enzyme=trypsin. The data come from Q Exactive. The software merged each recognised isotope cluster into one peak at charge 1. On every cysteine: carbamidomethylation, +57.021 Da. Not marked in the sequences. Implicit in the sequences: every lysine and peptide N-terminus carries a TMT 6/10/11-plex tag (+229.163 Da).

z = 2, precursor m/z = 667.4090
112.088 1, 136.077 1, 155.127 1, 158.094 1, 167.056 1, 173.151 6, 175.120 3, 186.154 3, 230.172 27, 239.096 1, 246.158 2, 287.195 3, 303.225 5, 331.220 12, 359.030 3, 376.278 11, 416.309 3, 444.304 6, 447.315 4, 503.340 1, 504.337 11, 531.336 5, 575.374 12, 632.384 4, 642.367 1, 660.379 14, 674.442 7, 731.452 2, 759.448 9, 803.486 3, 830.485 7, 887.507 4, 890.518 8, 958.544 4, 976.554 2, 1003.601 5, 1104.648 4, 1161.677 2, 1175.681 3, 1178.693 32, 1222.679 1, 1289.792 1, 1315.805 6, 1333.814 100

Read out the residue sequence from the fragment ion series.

A neutral mass of 1332.803 Da follows from the precursor at m/z 667.4090 with charge 2+.

The y series is read from the C-terminus and starts from water plus a proton (19.018):
y1 376.278: +357.260 = K(+229.16)
y2 447.315: +71.037 = A
y3 504.337: +57.022 = G
y4 575.374: +71.037 = A
y5 674.442: +99.068 = V
y6 803.486: +129.044 = E
y7 890.518: +87.032 = S
y8 1003.601: +113.083 = L/I
The last y ion falls 330.21 short of MH+, which corresponds to T with the terminal +229.16

Take a proton (1.007) as the start and read the b series from the N-terminus:
b1 331.220: +330.213 = T with the terminal +229.16
b2 444.304: +113.084 = L/I
b3 531.336: +87.032 = S
b4 660.379: +129.043 = E
b5 759.448: +99.069 = V
b6 830.485: +71.037 = A
b7 887.507: +57.022 = G
b8 958.544: +71.037 = A
From the final b ion to the full peptide (MH+, water subtracted): 357.26 = K(+229.16)

Calculated mass 1332.802 Da; matched peptide TLSEVAGAK. The steps do not tell L from I, so the letters chosen there are not shown by the ladders.

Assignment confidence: 99%
Peak labels: 230.17 = whole tag, 303.23 = a1, 331.22 = b1, 376.28 = y1, 416.31 = a2, 444.30 = b2, 447.32 = y2, 503.34 = a3, 504.34 = y3, 531.34 = b3, 575.37 = y4, 632.38 = a4, 642.37 = b4-H2O, 660.38 = b4, 674.44 = y5, 731.45 = a5, 759.45 = b5, 803.49 = y6, 830.49 = b6, 887.51 = b7, 890.52 = y7, 958.54 = b8, 1003.60 = y8, 1333.81 = prec